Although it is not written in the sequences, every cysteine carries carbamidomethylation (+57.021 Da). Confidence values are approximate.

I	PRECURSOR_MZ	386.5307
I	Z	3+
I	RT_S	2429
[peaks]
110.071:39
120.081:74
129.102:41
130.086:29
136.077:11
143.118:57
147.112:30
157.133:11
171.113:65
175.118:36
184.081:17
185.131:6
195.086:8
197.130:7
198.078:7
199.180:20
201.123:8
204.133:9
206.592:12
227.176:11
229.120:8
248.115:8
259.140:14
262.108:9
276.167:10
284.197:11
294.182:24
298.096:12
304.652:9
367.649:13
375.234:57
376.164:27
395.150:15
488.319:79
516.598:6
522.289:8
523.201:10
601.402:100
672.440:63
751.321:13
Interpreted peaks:
y1 +K 147.112
y2 +F 294.182
y3^2 +L 204.133
y4 +D 522.289
b3 +PCH 395.150
b3^2 198.078
b4 +Q 523.201
b4^2 262.108
b6 +ID 751.321
b6^2 376.164
y1-H2O 129.102
y1-NH3 130.086
b6-NH3^2 367.649
imm. H 110.071
imm. F 120.081
Candidates, best first: {"PCHQIDLFK": "secure, 99%"}
Calculated monoisotopic mass: 1156.5699 Da; Error: +0.3 ppm; Share of listed intensity explained: 35%; Bond coverage: 6 of 8; Source protein: Glycine amidinotransferase, mitochondrial (GATM, P50440); Position in protein: 323-331; Species: Homo sapiens; Precursor neutral mass: 1156.570 Da

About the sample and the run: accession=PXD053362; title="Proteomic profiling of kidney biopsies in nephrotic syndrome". Origin (species): Homo sapiens. The sample: material: laser-microdissected kidney biopsy tissue (FFPE); clinical group: idiopathic nephrotic syndrome. The sample was digested using trypsin. Acquisition details: instrument Orbitrap Exploris 480, fragmentation HCD.